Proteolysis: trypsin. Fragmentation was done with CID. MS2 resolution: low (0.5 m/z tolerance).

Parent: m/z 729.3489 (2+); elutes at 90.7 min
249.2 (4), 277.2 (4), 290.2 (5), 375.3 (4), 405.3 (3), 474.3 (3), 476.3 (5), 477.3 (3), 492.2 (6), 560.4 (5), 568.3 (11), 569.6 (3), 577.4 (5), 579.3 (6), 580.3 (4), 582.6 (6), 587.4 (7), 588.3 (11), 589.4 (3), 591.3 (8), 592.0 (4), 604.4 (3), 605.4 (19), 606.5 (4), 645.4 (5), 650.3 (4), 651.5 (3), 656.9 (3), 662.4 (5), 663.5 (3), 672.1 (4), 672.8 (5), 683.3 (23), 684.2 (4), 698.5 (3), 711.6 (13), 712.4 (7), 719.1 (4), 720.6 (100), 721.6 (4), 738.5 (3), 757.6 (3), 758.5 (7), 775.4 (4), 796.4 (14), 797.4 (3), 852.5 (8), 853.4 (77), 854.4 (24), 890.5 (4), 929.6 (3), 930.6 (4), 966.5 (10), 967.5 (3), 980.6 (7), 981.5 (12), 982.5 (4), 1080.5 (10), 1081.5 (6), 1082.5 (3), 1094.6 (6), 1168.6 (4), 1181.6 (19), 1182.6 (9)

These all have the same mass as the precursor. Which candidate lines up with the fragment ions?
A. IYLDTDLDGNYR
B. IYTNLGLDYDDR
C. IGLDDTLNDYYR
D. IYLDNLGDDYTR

B, which is IYTNLGLDYDDR. Matched ions (b and y): 8 for A, 18 for B, 2 for C and 6 for D.

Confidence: very strong, 99%
Assigned peaks: 249.2 [a2], 277.2 [b2], 290.2 [y2], 405.3 [y3], 474.3 [b4-H2O], 492.2 [b4], 568.3 [y4], 577.4 [a5], 587.4 [b5-H2O], 588.3 [b5-NH3], 589.4 [b5-NH3 M+1], 591.3 [y10++], 605.4 [b5], 606.5 [b5 M+1], 645.4 [b6-NH3], 662.4 [b6], 672.8 [y11++], 683.3 [y5], 684.2 [y5 M+1], 720.6 [p-H2O++], 758.5 [b7-NH3], 775.4 [b7], 796.4 [y6], 797.4 [y6 M+1], 853.4 [y7], 854.4 [y7 M+1], 890.5 [b8], 966.5 [y8], 967.5 [y8 M+1], 1080.5 [y9], 1081.5 [y9 M+1], 1168.6 [b10], 1181.6 [y10], 1182.6 [y10 M+1]